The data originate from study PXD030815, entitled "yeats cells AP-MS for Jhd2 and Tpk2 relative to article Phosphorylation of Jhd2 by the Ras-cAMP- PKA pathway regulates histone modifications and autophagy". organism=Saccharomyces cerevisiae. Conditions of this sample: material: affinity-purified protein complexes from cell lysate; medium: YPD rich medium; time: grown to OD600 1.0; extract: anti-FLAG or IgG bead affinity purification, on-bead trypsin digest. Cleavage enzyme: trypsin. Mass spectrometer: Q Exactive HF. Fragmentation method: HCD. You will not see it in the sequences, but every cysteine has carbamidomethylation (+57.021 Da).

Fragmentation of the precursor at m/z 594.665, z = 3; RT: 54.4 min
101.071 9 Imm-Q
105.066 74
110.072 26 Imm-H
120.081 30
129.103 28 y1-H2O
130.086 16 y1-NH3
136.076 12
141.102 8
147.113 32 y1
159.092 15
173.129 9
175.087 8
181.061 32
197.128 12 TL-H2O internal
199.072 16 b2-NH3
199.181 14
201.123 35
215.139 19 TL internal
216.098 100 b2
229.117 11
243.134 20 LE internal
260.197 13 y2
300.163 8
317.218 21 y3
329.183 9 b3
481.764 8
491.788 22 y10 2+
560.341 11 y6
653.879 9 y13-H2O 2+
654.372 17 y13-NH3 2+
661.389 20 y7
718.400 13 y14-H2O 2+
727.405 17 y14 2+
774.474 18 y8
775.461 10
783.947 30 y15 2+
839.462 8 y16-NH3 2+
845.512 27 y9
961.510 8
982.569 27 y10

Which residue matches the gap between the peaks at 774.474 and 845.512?
Peak-to-peak difference 71.038; matches alanine (A), residue mass 71.037.

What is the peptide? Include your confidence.
SQLEQTLHAITSGVGLK, probability 0.99

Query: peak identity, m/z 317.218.
The annotation at m/z 317.218 is y3, which stands for the last 3 residues (GLK), charge 1+.

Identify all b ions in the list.
b2 and b3.